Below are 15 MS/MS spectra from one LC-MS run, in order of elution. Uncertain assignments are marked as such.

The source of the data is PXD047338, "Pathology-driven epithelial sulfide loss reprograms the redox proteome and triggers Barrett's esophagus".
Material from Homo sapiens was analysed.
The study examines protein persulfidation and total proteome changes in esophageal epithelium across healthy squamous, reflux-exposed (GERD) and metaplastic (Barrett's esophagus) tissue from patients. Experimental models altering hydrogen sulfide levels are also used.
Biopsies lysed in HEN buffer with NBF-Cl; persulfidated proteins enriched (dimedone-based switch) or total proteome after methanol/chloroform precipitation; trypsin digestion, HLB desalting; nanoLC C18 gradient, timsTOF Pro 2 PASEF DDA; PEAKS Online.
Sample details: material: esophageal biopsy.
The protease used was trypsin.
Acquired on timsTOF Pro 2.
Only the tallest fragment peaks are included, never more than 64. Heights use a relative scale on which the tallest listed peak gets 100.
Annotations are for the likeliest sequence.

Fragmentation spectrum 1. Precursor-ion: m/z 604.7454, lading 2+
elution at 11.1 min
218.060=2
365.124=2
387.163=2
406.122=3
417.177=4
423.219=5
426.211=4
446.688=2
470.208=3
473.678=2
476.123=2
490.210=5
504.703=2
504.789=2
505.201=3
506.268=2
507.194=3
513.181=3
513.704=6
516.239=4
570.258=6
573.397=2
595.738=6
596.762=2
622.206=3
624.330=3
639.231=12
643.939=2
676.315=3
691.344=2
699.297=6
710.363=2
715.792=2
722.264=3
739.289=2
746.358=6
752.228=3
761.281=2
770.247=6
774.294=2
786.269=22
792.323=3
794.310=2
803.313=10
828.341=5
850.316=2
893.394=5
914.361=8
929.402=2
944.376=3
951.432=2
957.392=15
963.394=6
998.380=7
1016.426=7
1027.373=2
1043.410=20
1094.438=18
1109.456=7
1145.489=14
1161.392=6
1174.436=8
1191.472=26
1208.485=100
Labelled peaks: y3 = 423.219, y4 = 570.258, y5 = 699.297, y6 = 828.341, y7 = 957.392, y8 = 1094.438, b5 = 639.231, b6 = 786.269, b7 = 914.361, b8 = 1043.410, b5-NH3 = 622.206, p-H2O^2 = 595.738, p = 1208.485
Proposed sequence: NHEEEM[+15.9949]KEF (0.99)
Elemental formula: C50H73N13O20S
Cleavages seen: 8 of 8

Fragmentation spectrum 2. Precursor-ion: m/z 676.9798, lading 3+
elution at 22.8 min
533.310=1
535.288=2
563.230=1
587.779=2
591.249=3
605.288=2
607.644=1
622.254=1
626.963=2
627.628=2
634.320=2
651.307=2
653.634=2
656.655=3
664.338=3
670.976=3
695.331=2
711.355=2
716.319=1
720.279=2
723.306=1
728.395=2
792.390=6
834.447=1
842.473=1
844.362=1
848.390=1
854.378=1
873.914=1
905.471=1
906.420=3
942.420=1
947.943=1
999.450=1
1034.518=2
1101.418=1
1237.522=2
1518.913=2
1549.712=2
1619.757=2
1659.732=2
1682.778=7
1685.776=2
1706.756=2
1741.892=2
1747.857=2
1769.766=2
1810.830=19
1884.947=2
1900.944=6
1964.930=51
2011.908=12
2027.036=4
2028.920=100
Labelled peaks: y4 = 535.288, y5 = 664.338, y6 = 792.390, y7 = 905.471, y8 = 1034.518, b10 = 1237.522, b14 = 1769.766, y6-CH4SO = 728.395, p-H2O^3 = 670.976, p = 2028.920
Proposed sequence: AMKDEEKM[+31.9898]ELQEM[+15.9949]QLK (0.35)

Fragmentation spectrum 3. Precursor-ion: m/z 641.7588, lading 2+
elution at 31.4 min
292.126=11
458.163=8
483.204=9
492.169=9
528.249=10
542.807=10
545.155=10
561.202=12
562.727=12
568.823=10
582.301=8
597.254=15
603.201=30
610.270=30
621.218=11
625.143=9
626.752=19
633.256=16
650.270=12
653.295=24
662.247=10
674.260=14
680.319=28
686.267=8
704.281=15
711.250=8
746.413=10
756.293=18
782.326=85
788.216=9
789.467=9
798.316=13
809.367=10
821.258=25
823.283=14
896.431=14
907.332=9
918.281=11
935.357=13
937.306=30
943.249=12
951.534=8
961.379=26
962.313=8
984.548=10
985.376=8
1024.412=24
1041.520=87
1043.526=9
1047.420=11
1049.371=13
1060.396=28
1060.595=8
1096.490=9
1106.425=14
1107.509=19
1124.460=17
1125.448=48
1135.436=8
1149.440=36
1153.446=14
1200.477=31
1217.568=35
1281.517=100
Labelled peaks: none
Proposed sequence: unassigned

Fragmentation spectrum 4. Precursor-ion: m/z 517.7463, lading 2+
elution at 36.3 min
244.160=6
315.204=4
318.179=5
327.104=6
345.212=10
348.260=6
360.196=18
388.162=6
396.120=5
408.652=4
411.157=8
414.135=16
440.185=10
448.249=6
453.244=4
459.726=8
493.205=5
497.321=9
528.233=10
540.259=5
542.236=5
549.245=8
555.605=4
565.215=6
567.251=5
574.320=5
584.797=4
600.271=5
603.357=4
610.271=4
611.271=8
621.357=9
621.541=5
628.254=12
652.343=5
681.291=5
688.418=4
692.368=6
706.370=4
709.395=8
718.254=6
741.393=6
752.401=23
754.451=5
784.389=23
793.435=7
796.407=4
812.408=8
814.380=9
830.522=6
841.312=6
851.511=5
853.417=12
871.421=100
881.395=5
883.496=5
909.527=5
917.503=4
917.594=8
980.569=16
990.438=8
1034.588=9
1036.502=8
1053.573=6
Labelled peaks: y3 = 345.212, y5 = 621.357, y6 = 784.389, y7 = 871.421, b3 = 414.135, y7-H2O = 853.417, b3-H2O = 396.120, internal-M[+31.9898]YL = 440.185
Proposed sequence: YSM[+31.9898]YLTPK (0.90)
Elemental formula: C47H71N9O15S
Cleavages seen: 4 of 7
Source protein: Tripartite motif-containing protein 29 (TRIM29, Q14134)
Protein positions: 471-478

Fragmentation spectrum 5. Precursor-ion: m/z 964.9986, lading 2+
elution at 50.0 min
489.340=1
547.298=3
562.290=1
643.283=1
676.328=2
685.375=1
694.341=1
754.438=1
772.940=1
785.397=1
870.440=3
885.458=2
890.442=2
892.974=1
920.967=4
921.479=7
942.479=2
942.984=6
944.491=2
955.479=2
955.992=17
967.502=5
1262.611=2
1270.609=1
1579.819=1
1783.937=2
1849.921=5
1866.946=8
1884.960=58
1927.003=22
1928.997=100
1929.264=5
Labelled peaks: y4 = 489.340, y7 = 870.440, y8 = 967.502, b6 = 676.328, y15-NH3^2 = 885.458, y16-NH3^2 = 920.967, b9-H2O = 944.491, p-H2O^2 = 955.992, p = 1928.997
Proposed sequence: AAYLQETGKPLDETLKK, carrying an aluminium ion in place of three protons (+23.958 Da) at an undetermined site (0.40)

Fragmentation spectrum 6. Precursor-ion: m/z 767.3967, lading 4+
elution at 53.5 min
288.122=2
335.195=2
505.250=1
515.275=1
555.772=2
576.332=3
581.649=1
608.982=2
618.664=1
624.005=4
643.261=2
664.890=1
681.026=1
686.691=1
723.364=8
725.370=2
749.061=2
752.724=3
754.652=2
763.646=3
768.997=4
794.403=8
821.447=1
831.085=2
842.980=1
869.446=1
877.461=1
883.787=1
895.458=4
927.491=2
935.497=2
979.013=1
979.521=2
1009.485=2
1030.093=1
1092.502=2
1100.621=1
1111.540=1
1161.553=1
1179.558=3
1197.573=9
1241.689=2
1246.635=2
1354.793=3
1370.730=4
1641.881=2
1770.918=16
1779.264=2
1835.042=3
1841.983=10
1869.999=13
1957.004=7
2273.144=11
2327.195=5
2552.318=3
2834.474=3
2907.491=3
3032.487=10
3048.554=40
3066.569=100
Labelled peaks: none
Proposed sequence: unassigned

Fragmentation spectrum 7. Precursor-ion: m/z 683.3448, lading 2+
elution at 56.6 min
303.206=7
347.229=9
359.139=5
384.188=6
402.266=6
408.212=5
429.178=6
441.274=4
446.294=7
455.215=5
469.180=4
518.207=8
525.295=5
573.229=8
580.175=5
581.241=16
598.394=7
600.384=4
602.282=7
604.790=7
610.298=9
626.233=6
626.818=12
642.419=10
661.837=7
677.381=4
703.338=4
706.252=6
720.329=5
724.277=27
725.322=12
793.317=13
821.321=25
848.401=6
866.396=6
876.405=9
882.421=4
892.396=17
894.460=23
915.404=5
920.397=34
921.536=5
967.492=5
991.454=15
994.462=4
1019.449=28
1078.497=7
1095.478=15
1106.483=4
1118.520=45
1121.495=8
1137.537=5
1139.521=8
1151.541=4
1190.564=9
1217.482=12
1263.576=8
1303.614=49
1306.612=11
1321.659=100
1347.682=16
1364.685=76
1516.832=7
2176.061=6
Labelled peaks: y3 = 347.229, y4 = 446.294, y6 = 642.419, y10 = 1139.521, b6 = 724.277, b7 = 821.321, b8 = 920.397, b9 = 1019.449, b10 = 1118.520, y10-H2O = 1121.495, b6-H2O = 706.252, a8 = 892.396
Proposed sequence: LLNDEDPVVVTK with an aluminium ion in place of three protons (+23.958 Da) (unlocalised) (0.90)
Source protein: Junction plakoglobin (JUP, P14923)
Protein positions: 150-161

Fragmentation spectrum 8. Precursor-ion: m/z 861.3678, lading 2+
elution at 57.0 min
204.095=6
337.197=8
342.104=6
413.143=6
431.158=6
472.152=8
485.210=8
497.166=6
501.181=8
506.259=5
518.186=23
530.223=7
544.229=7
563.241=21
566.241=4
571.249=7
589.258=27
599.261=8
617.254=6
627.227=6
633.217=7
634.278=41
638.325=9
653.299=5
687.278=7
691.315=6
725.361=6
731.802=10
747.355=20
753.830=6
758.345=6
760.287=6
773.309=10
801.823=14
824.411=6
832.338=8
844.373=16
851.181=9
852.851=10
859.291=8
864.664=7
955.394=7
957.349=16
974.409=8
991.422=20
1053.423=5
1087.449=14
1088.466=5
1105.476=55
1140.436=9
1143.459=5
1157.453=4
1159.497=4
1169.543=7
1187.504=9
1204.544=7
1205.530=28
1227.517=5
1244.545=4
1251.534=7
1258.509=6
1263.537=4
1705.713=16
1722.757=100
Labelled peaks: y5 = 563.241, y6 = 634.278, y7 = 747.355, y9 = 991.422, y10 = 1105.476, y11 = 1204.544, b5 = 518.186, b6 = 617.254, b10 = 1088.466, b11 = 1159.497, y8-H2O = 844.373, y9-NH3 = 974.409, y10-H2O = 1087.449, y10-H2O^2 = 544.229, y11-NH3 = 1187.504, y12-NH3 = 1244.545, b9-H2O = 957.349, a6 = 589.258, p-NH3^2 = 852.851, internal-ED[-18.0106]FG = 431.158
Proposed sequence: SED[-18.0106]FGVNEDLADSDAR (0.15); or S[-18.0106]EDFGVNEDLADSDAR (0.10); or SE[-18.0106]DFGVNEDLADSDAR (0.10)
Same sequence; the site is what is uncertain.

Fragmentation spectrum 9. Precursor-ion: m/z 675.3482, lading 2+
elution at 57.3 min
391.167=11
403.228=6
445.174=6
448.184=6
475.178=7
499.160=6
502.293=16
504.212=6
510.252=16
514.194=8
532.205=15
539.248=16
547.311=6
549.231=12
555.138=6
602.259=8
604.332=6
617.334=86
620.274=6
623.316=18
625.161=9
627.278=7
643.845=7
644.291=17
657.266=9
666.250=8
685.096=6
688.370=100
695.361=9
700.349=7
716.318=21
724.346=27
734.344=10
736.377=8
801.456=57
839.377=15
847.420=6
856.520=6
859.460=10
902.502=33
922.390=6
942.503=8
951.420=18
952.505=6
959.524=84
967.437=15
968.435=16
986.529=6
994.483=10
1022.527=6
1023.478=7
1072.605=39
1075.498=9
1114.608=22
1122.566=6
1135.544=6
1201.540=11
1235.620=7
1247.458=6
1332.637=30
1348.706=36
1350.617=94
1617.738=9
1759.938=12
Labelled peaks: y6 = 617.334, y7 = 688.370, y8 = 801.456, y9 = 902.502, y10 = 959.524, y11 = 1072.605, b3 = 391.167, b4 = 448.184, b5 = 549.231, y10-NH3 = 942.503, b5-NH3 = 532.205, b7-NH3 = 716.318
Proposed sequence: NM[+31.9898]LGTLAGANSLR (0.85)
Elemental formula: C54H96N18O20S
Cleavages seen: 6 of 12
Source protein: Plakophilin-1 (PKP1, Q13835)
Protein positions: 729-741

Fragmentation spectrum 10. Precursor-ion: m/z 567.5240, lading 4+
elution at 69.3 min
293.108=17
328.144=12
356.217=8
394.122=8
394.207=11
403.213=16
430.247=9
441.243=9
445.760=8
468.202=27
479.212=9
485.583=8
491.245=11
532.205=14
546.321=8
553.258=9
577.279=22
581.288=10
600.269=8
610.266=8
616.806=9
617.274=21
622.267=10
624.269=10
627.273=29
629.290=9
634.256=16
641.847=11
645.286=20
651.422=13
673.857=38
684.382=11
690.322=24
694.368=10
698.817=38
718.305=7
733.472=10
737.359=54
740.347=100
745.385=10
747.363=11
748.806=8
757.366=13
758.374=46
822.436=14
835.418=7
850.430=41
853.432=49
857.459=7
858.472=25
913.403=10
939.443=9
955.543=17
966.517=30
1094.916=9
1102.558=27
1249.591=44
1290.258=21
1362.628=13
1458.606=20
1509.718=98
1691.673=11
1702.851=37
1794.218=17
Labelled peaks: y5 = 546.321, y11^2 = 698.817, y12 = 1509.718, b5 = 532.205, b6 = 645.286, b7 = 758.374, y10-H2O = 1249.591, b6-CH4SO = 581.288, b6-H2O = 627.273, b7-CH4SO = 694.368, internal-ELL = 356.217
Proposed sequence: M[+15.9949]GPTELLIEM[+31.9898]EDWKGDKVK (0.25); or M[+15.9949]GPTELLIEMEDW[+31.9898]KGDKVK (0.10)
Same sequence; the site is what is uncertain.

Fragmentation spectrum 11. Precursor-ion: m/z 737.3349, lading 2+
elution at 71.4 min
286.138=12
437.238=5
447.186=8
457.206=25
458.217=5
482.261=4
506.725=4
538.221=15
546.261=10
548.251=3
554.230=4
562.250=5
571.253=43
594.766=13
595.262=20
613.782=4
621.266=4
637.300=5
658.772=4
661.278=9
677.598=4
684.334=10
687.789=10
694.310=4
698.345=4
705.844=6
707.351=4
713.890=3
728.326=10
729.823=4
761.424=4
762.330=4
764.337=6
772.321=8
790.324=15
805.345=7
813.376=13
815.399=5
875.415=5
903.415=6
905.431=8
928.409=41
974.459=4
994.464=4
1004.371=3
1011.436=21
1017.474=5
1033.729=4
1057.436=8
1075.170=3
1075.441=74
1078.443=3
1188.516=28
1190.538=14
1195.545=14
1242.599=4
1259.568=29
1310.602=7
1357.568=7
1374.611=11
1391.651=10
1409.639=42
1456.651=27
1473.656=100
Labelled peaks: y3 = 457.206, y4 = 571.253, y5 = 684.334, y6 = 813.376, y7 = 928.409, y8 = 1075.441, y8^2 = 538.221, y9 = 1188.516, y9^2 = 594.766, y10 = 1259.568, y11 = 1374.611, y11^2 = 687.789, b3 = 286.138, b5 = 546.261, b6 = 661.278, b7 = 790.324, b8 = 903.415, b9 = 1017.474, y4-NH3 = 554.230, y8-CH4SO = 1011.436, y8-H2O = 1057.436, y11-NH3 = 1357.568, b5-CH4SO = 482.261, b7-H2O = 772.321, a7 = 762.330, a8 = 875.415, p-H2O^2 = 728.326, p = 1473.656, internal-DALM[+15.9949] = 447.186
Proposed sequence: VDALM[+15.9949]DEINFM[+31.9898]K (0.90)
Elemental formula: C62H100N14O23S2
Cleavages seen: 9 of 11
Source protein: Keratin, type II cytoskeletal 5 (KRT5, P13647)
Protein positions: 293-304

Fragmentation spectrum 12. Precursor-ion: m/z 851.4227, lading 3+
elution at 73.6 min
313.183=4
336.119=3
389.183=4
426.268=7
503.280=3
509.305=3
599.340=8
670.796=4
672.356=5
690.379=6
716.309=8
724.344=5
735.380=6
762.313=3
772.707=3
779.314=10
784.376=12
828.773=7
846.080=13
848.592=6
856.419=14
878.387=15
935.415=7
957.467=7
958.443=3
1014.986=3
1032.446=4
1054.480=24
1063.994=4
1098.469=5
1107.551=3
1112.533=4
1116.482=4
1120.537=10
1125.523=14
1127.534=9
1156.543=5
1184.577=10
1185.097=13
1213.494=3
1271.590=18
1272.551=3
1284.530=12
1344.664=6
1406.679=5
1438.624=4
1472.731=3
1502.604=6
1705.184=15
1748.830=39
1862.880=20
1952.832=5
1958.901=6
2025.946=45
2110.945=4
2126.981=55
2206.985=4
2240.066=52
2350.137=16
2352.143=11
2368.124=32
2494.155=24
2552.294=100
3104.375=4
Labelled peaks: y16 = 1748.830, y17 = 1862.880, y18 = 2025.946, y19 = 2126.981, y19^2 = 1063.994, y20 = 2240.066, y20^2 = 1120.537, y21 = 2368.124, b3 = 313.183, b4 = 426.268, b6 = 690.379, b5-H2O = 509.305, b10-H2O = 1127.534
Proposed sequence: AIQLTYNPDESSKP[+15.9949]NM[+15.9949]IDAATLK (0.30)

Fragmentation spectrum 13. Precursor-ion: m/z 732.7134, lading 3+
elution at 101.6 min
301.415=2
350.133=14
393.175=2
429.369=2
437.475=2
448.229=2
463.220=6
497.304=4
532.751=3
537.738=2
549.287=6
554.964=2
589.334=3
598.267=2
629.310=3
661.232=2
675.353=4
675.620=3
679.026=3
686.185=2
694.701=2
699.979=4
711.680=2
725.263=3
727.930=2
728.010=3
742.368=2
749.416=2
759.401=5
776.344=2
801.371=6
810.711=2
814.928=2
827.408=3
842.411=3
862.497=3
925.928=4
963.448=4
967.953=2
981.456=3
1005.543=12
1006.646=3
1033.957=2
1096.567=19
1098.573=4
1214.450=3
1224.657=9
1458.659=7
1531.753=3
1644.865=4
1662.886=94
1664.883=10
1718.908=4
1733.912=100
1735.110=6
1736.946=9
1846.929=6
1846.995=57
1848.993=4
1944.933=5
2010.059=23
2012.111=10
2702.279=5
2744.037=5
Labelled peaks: y7 = 801.371, y10 = 1096.567, y11 = 1224.657, y15 = 1662.886, y16 = 1733.912, y17 = 1846.995, y18 = 2010.059, y18^2 = 1005.543, b3 = 350.133, b4 = 463.220, y15-H2O = 1644.865, p^2 = 1098.573
Proposed sequence: DAYLAPNNLKPVVAEFYGSK (0.90)
Elemental formula: C102H154N24O30
Cleavages seen: 7 of 19
Source protein: Serotransferrin (TF, P02787)
Protein positions: 88-107

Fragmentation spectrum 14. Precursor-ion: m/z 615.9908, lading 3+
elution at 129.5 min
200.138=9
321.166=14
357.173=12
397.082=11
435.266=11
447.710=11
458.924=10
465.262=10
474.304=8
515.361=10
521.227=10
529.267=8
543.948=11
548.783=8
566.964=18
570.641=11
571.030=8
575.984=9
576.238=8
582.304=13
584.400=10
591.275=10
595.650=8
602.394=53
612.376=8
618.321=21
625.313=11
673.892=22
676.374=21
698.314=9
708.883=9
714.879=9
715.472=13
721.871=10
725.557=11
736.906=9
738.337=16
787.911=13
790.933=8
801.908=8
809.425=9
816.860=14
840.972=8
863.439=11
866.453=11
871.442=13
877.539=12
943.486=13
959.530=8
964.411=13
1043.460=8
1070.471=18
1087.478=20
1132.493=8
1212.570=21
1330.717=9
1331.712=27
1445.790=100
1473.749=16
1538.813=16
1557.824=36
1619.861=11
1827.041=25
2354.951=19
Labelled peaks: y4 = 515.361, y5 = 602.394, y6 = 715.472, y14^2 = 866.453, b5 = 591.275, b6 = 738.337, y11-NH3^2 = 676.374, a2 = 200.138
Proposed sequence: NLEPLFETYLSVLRK, carrying an aluminium ion in place of three protons (+23.958 Da) at an undetermined site (0.40)

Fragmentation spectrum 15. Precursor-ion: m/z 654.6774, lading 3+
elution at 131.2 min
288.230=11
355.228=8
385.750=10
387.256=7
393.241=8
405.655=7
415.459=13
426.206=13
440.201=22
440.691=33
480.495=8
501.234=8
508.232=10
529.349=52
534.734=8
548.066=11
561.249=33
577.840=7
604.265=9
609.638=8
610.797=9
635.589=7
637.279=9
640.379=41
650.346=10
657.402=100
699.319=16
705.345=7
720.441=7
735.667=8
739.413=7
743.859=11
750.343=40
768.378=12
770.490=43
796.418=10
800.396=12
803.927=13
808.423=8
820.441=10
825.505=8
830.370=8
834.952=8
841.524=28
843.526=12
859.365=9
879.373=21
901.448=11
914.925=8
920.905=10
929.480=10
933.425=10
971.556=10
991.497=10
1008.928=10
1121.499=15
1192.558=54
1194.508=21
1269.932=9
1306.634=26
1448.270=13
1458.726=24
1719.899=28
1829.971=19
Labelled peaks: y4 = 529.349, y5 = 657.402, y6 = 770.490, y6^2 = 385.750, y7 = 841.524, y13^2 = 803.927, y14 = 1719.899, b6 = 750.343, b7 = 879.373, b9 = 1121.499, b10 = 1192.558, y5-NH3 = 640.379, y15-H2O = 1829.971, internal-LLQE[+23.9581] = 508.232
Proposed sequence: NQLLQEELEALQLQLR plus an aluminium ion in place of three protons (+23.958 Da), site not determined (0.90)
Source protein: Periplakin (PPL, O60437)
Protein positions: 964-979